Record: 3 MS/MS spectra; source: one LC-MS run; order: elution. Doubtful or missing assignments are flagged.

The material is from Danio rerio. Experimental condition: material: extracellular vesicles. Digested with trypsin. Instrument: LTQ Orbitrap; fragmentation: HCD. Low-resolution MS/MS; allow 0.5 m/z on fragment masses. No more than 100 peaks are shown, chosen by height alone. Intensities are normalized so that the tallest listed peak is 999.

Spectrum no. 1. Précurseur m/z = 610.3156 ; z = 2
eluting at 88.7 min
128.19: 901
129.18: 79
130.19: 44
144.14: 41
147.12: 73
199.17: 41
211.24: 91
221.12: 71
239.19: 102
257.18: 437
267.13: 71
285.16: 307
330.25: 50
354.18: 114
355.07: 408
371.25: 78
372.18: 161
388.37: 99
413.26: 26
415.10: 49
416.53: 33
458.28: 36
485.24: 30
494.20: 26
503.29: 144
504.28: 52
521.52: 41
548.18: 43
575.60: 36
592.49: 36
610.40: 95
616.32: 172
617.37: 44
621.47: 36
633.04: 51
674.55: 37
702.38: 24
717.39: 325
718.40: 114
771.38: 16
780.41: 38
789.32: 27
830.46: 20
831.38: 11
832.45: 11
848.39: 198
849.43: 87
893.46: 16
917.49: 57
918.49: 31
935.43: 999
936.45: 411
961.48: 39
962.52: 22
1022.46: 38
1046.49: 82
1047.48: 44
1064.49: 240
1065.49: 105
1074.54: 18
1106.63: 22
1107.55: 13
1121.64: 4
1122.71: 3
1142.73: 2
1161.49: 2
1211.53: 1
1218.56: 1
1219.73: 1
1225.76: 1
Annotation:
ion	m/z
y1 +K	147.12
y3 +QL	388.37
y5 +LD	616.32
y6 +T	717.39
y7 +M	848.39
y8 +S	935.43
y9 +E	1064.49
b2 +(ac)-LE	285.16
b3 +S	372.18
b7	832.45
y3-NH3	371.25
y7-H2O	830.46
y8-H2O	917.49
y9-H2O	1046.49
b2-H2O	267.13
b3-H2O	354.18
a1	128.19
a2	257.18
y4 or b4	503.29
y5 M+1	617.37
y6 M+1	718.40
y7 M+1	849.43
y8 M+1	936.45
y9 M+1	1065.49
Putative peptide: (ac)-LESMTLDQLK
Estimated probability: 65%
Could also be: something else 35%
Observed mass: 1218.617 Da

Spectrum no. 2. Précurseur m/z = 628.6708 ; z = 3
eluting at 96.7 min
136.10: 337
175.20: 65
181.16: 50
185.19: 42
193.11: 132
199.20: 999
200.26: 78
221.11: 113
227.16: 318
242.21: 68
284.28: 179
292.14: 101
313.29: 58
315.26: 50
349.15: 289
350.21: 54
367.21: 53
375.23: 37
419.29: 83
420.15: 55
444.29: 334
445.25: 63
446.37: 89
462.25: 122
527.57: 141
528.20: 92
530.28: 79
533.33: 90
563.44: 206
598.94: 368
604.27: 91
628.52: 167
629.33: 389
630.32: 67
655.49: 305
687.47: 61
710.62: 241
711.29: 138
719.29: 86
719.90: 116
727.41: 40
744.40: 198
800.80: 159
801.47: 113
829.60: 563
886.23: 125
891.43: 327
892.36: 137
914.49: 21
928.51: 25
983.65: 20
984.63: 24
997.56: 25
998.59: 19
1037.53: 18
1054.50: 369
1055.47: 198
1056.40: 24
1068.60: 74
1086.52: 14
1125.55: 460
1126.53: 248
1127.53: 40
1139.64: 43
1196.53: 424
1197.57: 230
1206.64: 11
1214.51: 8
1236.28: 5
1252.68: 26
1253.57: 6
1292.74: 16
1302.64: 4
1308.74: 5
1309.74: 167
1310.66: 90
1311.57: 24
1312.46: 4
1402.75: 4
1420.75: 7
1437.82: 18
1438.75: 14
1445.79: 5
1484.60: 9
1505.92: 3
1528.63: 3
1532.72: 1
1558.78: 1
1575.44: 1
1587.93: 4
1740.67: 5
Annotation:
ion	m/z
y1 +R	175.20
y4 +PTA	444.29
y5++ +K(cam)	315.26
y6 +D	744.40
y7 +F	891.43
y7++	446.37
y8 +Y	1054.50
y8++	527.57
y9 +A	1125.55
y9++	563.44
y10 +A	1196.53
y10++	598.94
y11 +L	1309.74
y11++	655.49
y12 +Q	1437.82
y12++	719.29
y13++ +Y	800.80
y14++ +G	829.60
y15++ +L	886.23
b2 +LL	227.16
b3 +G	284.28
y6-NH3	727.41
a2	199.20
a4	419.29
Imm-Y	136.10
y4 M+1	445.25
y7 M+1	892.36
y8 M+1	1055.47
y9 M+1	1126.53
y10 M+1	1197.57
y11 M+1	1310.66
y12 M+1	1438.75
Putative peptide: LLGYQLAAYFDK(cam)PTAR
Estimated probability: 70%
Could also be: something else 30%
Observed mass: 1882.991 Da

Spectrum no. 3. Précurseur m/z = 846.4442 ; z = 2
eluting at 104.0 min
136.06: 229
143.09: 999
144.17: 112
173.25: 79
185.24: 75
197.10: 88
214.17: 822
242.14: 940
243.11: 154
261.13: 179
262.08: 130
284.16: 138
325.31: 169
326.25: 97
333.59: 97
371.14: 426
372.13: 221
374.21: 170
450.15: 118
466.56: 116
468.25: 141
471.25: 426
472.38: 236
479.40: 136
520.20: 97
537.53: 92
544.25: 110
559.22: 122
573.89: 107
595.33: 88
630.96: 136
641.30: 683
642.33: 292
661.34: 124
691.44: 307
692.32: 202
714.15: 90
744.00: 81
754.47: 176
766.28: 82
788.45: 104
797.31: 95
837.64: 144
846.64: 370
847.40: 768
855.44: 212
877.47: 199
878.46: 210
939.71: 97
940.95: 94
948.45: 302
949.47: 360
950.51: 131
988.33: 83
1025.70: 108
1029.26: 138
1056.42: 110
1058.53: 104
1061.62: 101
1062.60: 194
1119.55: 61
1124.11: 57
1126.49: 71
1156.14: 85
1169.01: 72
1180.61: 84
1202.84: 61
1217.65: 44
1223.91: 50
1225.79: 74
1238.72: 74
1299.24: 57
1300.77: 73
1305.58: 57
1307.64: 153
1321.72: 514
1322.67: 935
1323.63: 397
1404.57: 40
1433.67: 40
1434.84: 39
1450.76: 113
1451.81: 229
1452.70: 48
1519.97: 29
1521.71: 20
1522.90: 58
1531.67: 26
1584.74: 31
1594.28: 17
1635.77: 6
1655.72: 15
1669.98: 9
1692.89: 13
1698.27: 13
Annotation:
ion	m/z
y3 +NLK	374.21
y4 +P	471.25
y6 +GY	691.44
y7 +W	877.47
y8 +A	948.45
y9 +I	1061.62
y11 +PY	1321.72
y11++	661.34
y12 +E	1450.76
b2 +(cam)-IA	242.14
b3 +E	371.14
b4 +P	468.25
b9	1058.53
y12-NH3	1433.67
b4-H2O	450.15
b11-H2O	1300.77
a1	143.09
a2	214.17
precursor-H2O++	837.64
Imm-Y	136.06
y12-NH3 M+1	1434.84
Putative peptide: (cam)-IAEPYIAWGYPNLK
Estimated probability: 85%
Could also be: something else 15%
PTMs: carbamidomethylation on the N-terminus; Molecular formula: C82H118N18O21; Explained intensity: 38%; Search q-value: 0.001; Observed mass: 1690.874 Da; Order not shown by the fragments: I1-A2, N12-K14